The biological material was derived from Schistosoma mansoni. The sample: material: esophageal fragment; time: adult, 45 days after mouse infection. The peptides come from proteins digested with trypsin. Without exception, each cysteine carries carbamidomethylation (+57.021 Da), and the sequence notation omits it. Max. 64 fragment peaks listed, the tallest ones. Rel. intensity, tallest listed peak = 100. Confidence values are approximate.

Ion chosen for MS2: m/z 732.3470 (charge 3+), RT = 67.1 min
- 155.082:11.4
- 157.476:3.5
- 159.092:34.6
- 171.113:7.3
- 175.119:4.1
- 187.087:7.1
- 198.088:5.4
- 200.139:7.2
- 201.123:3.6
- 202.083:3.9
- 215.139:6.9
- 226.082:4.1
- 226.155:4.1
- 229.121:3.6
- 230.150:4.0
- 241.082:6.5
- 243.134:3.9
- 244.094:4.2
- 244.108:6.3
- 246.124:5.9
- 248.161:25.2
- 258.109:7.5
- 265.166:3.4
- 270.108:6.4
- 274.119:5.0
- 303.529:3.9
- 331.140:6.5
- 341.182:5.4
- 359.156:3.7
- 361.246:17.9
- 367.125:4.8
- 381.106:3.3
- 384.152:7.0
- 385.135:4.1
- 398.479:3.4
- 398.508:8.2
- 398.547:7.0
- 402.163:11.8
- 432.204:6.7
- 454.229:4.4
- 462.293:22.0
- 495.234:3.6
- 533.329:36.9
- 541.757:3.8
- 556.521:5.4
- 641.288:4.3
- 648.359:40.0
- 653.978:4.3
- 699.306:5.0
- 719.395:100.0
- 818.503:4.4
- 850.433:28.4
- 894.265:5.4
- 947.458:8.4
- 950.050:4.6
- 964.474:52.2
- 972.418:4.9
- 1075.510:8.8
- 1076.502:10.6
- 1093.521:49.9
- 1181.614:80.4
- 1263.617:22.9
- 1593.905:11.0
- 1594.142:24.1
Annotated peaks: 159.092 (imm W), 171.113 (internal-GL), 201.123 (internal-SI), 215.139 (internal-TL), 226.082 (internal-EN-H2O), 230.150 (y2-H2O+), 243.134 (internal-LE), 244.094 (internal-EN), 244.108 (internal-WG), 246.124 (internal-SW-CO), 248.161 (y2+), 258.109 (internal-QE), 274.119 (internal-SW), 331.140 (internal-SWG), 359.156 (internal-ADAT), 361.246 (y3+), 384.152 (b4-H2O+), 385.135 (b4-NH3+), 402.163 (b4+), 462.293 (y4+), 533.329 (y5+), 641.288 (b7-H2O+), 648.359 (y6+), 719.395 (y7+), 850.433 (y8+), 947.458 (y9-NH3+), 964.474 (y9+), 972.418 (b10-NH3+), 1075.510 (y10-H2O+), 1076.502 (y10-NH3+), 1093.521 (y10+), 1263.617 (y12+)
Peptide candidates:
1) GSQEGSISWGLENMADATLTK [confident, 99%]
Modified residues: none | Precursor mass error: -0.9 ppm | Explained intensity: 68% | Cleavages seen: 11 of 20 | Protein match: Ubiquitin conjugating enzyme variant (Q2MK72) | Protein positions: 31-51 | Protein's organism: Schistosoma mansoni | Order not fixed by the main ion series: G1-E4, G5-W9, G10-L11, T20-K21